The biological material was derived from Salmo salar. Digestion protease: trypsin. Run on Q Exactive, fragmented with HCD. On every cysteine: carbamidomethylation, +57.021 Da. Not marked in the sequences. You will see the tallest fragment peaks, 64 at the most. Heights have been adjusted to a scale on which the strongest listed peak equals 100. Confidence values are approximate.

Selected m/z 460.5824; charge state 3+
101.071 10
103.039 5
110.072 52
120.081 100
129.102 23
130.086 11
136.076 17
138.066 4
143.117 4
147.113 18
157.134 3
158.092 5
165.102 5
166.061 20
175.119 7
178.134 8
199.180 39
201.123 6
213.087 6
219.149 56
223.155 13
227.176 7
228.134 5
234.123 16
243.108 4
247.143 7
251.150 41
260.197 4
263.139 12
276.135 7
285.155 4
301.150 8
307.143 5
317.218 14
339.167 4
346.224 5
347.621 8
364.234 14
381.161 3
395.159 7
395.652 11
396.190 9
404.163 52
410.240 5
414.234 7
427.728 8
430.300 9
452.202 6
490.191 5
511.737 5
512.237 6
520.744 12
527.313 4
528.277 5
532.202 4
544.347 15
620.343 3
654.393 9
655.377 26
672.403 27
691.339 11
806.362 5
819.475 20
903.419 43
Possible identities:
* IILHPDYNIN[Ammonia-loss]GK (65%)
* IILHPDYN[Ammonia-loss]INGK (10%)
Positional isomers that this scan does not fully resolve.
What each peak is, assuming the first:
101.071 10 n/a
103.039 5 n/a
110.072 52 immonium H
120.081 100 n/a
129.102 23 y1-H2O
130.086 11 y1-NH3
136.076 17 immonium Y
138.066 4 n/a
143.117 4 n/a
147.113 18 y1
157.134 3 n/a
158.092 5 n/a
165.102 5 n/a
166.061 20 n/a
175.119 7 n/a
178.134 8 n/a
199.180 39 a2
201.123 6 n/a
213.087 6 n/a
219.149 56 n/a
223.155 13 n/a
227.176 7 b2
228.134 5 n/a
234.123 16 n/a
243.108 4 n/a
247.143 7 n/a
251.150 41 n/a
260.197 4 n/a
263.139 12 n/a
276.135 7 n/a
285.155 4 n/a
301.150 8 y3
307.143 5 n/a
317.218 14 n/a
339.167 4 n/a
346.224 5 n/a
347.621 8 n/a
364.234 14 int ILH
381.161 3 n/a
395.159 7 n/a
395.652 11 n/a
396.190 9 n/a
404.163 52 n/a
410.240 5 n/a
414.234 7 y4
427.728 8 n/a
430.300 9 n/a
452.202 6 n/a
490.191 5 int PDYN
511.737 5 y9-H2O++
512.237 6 y9-H2O++ isotope
520.744 12 y9++
527.313 4 n/a
528.277 5 y5
532.202 4 n/a
544.347 15 n/a
620.343 3 n/a
654.393 9 n/a
655.377 26 n/a
672.403 27 n/a
691.339 11 y6
806.362 5 y7
819.475 20 n/a
903.419 43 y8